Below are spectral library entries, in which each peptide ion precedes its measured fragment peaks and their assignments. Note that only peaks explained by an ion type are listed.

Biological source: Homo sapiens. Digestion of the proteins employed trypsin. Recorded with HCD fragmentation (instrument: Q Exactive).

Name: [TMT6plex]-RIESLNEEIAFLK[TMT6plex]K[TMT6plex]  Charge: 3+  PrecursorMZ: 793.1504
120.081 35 imm F
230.170 100 tag ion
376.276 55 y1
497.348 11 y4 2+
532.866 12 y5 2+
536.298 7 b7 2+
589.406 7 y6 2+
733.535 17 y2
846.619 12 y3
942.548 14 b6
993.689 19 y4
1064.724 24 y5
1071.592 12 b7
1177.806 9 y6
1200.637 23 b8
1306.848 6 y7
1313.719 8 b9
1384.755 9 b10
1435.896 5 y8
Confidence: 99%

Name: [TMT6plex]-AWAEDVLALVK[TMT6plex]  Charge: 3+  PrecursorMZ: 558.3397
157.134 7 int. LA-CO
185.129 5 int. LA
227.066 1 int. ED-H2O
230.170 15 tag ion
245.077 1 int. ED
273.212 3 a1
301.207 7 b1
376.276 54 y1
459.292 3 a2
475.344 50 y2
487.287 9 b2
588.429 24 y3
659.465 19 y4
687.366 11 b4
772.551 4 y5
802.393 100 b5
873.467 4 a6
901.462 41 b6
1014.548 8 b7
1085.585 5 b8
Confidence: 99%